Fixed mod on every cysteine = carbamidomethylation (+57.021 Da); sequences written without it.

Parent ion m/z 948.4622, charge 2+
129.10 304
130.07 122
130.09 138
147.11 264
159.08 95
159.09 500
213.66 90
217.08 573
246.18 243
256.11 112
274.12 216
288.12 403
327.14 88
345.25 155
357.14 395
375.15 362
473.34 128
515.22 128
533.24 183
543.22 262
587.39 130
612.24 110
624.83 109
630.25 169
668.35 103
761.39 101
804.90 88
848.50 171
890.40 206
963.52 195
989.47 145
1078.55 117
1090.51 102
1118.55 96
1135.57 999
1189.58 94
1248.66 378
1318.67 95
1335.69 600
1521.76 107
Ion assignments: 129.10: y1-H2O, 130.09: y1-NH3, 147.11: y1, 159.08: int. AS, 159.09: Imm-W, 217.08: b2, 246.18: y2, 256.11: int. SW-H2O, 274.12: int. SW, 288.12: b3, 345.25: y3, 357.14: b4-H2O, 375.15: b4, 473.34: y4, 543.22: b5-H2O, 587.39: y5, 624.83: y11^2, 630.25: b6-H2O, 668.35: y12^2, 761.39: y13^2, 804.90: y14^2, 848.50: y7, 963.52: y8, 1078.55: y9, 1118.55: y10-NH3, 1135.57: y10, 1248.66: y11, 1318.67: y12-NH3, 1335.69: y12, 1521.76: y13
Proposed sequence: TDASWSIGDDNFNKVVK
Conf.: 99%
Modifications: none
Formula: C83H126N22O29
Mass error: +2.0 ppm
Share of listed intensity explained: 86%
Bonds covered: 14 of 16
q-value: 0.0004
Protein match: Collagen alpha-1(XII) chain (Col12a1, Q60847)
Protein's organism: Mus musculus
Observed mass: 1894.910 Da
Termini: one end was not made by the enzyme
Residues the ladder does not order: T1-D2, N11-F12

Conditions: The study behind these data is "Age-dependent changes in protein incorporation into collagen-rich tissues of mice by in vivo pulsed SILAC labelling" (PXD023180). Species of origin: Mus musculus. The sample: treatment: pulsed SILAC heavy lysine diet. Enzyme: trypsin. Frag. method: HCD.